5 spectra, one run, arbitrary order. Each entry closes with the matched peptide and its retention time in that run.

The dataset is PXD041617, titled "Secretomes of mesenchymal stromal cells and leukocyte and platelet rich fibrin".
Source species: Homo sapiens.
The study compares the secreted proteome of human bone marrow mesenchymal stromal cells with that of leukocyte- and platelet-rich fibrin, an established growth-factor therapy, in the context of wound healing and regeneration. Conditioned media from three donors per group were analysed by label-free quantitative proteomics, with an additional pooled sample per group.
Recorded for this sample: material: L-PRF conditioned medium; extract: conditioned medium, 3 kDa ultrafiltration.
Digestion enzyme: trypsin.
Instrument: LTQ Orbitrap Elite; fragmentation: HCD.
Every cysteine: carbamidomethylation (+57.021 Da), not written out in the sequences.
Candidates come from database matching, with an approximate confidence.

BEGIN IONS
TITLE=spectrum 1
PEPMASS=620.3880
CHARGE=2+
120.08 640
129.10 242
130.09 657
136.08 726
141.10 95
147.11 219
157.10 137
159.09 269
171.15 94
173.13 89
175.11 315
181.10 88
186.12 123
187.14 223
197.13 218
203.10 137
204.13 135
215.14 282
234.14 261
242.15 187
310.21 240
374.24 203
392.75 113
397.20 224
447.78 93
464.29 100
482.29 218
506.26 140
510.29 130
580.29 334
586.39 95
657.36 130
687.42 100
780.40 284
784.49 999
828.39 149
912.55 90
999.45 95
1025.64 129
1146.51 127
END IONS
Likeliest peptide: LTLQPTLVAVGK
Posterior probability: 0.99
Ion assignments:
y8: 784.49
y1-NH3: 130.09
b2: 215.14
y1-H2O: 129.10
b3-H2O: 310.21
a2: 187.14
y1: 147.11
PTLVA internal: 482.29
b2-H2O: 197.13
y4: 374.24
LQ internal: 242.15
VG internal: 157.10
y2: 204.13
y10: 1025.64
y2-H2O: 186.12
y8++: 392.75
y6: 586.39
y9-H2O++: 447.78
y9: 912.55
RT: 85.8 min

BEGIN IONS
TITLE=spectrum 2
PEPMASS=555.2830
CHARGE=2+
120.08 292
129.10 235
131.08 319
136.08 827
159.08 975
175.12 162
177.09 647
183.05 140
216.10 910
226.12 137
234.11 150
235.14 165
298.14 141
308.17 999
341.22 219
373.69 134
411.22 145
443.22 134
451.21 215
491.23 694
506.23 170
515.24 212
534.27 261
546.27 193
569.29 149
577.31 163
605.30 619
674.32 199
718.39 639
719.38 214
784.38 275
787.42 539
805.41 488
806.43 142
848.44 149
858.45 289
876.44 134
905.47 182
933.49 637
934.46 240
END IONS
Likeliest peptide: LGHPEALSAGTG
Posterior probability: 0.99
Ion assignments:
b3: 308.17
y2-H2O: 159.08
y3-H2O: 216.10
y2: 177.09
b7: 718.39
b10: 933.49
b6: 605.30
b8-H2O: 787.42
b8: 805.41
b9-H2O: 858.45
y9-H2O: 784.38
b5: 534.27
p-H2O++: 546.27
a6: 577.31
y3: 234.11
PEAL internal: 411.22
PEA internal: 298.14
b9: 876.44
RT: 30.6 min

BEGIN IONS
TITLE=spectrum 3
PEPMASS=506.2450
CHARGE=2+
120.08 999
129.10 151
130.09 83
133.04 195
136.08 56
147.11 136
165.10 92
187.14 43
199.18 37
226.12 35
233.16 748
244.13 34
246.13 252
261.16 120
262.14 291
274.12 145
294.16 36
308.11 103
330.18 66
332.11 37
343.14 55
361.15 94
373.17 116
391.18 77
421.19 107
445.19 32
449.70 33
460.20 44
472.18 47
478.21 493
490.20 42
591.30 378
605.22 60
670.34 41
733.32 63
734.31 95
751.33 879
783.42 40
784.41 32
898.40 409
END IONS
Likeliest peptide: LFCLSEDK
Posterior probability: 0.99
Ion assignments:
imm. F: 120.08
y6: 751.33
a2: 233.16
y4: 478.21
y7: 898.40
y5: 591.30
y2: 262.14
CL-CO internal: 246.13
imm. C(cam): 133.04
y1-H2O: 129.10
CL internal: 274.12
y1: 147.11
b2: 261.16
y3-H2O: 373.17
b3: 421.19
FC internal: 308.11
y6-NH3: 734.31
CLS internal: 361.15
y1-NH3: 130.09
y3: 391.18
y6-H2O: 733.32
CLS-H2O internal: 343.14
y4-H2O: 460.20
CLSE internal: 490.20
SED internal: 332.11
y2-H2O: 244.13
y7++: 449.70
RT: 52.8 min

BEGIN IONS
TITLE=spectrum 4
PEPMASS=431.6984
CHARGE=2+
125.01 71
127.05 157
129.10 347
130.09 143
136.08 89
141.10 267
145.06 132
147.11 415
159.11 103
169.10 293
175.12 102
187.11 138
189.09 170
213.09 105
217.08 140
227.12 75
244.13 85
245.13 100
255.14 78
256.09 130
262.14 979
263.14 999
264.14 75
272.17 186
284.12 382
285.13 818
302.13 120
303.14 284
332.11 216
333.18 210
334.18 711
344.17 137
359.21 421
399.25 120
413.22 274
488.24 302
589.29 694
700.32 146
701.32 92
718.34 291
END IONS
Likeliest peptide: GSETESPR
Posterior probability: 0.99
Ion assignments:
y5: 589.29
y3: 359.21
y4: 488.24
y6: 718.34
y2: 272.17
b2-H2O: 127.05
y6-H2O: 700.32
b2: 145.06
b3-H2O: 256.09
y1: 175.12
y6-NH3: 701.32
y2-NH3: 255.14
RT: 22.5 min

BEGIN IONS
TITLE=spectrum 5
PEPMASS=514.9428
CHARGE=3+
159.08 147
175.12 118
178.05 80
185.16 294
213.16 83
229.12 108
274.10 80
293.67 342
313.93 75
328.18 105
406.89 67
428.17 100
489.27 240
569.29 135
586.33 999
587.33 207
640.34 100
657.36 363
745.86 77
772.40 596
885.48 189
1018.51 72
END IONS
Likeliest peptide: VIDASTAIDAPSNLR
Posterior probability: 0.99
Ion assignments:
y5: 586.33
y7: 772.40
y6: 657.36
y5++: 293.67
a2: 185.16
y4: 489.27
y8: 885.48
AS internal: 159.08
b6-H2O: 569.29
y1: 175.12
ID internal: 229.12
b3: 328.18
b7-H2O: 640.34
b2: 213.16
DAS internal: 274.10
RT: 70.0 min